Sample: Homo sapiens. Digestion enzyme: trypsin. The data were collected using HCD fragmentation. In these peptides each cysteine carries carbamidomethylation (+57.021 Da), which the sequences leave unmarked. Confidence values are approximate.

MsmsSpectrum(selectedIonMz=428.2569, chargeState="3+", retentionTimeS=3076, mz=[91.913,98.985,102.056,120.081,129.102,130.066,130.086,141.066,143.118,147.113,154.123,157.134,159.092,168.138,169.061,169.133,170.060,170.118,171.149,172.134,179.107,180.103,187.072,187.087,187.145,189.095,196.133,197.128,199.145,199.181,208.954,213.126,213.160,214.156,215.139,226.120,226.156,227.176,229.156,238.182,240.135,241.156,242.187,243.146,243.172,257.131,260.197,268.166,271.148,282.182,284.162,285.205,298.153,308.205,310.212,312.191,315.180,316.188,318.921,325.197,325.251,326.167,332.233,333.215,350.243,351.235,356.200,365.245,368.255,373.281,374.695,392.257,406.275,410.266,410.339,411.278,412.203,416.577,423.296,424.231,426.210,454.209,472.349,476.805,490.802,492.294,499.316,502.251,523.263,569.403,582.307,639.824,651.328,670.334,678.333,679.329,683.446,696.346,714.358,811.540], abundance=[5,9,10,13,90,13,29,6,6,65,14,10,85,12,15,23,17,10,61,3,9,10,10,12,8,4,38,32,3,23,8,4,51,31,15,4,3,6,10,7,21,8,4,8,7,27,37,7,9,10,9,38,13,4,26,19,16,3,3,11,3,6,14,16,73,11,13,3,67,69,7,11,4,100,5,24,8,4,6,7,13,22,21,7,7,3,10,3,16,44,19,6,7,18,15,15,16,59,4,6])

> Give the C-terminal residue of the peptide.
Residue: lysine (K).

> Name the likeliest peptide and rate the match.
EGVWKNPVLLK (0.99)

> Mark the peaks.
[(102.056, "a1"), (129.102, "y1-H2O"), (130.086, "y1-NH3"), (147.113, "y1"), (159.092, "imm. W"), (169.061, "b2-H2O"), (187.072, "b2"), (187.145, "y3^2"), (242.187, "y2-H2O"), (243.172, "y2-NH3"), (260.197, "y2"), (285.205, "y5^2"), (310.212, "int(PVL)"), (333.215, "y8^3"), (373.281, "y3"), (406.275, "y7^2"), (423.296, "int(PVLL)"), (454.209, "b4-H2O"), (472.349, "y4"), (490.802, "y8-NH3^2"), (499.316, "y8^2"), (569.403, "y5"), (582.307, "b5-H2O"), (683.446, "y6"), (696.346, "b6-H2O"), (714.358, "b6"), (811.540, "y7")]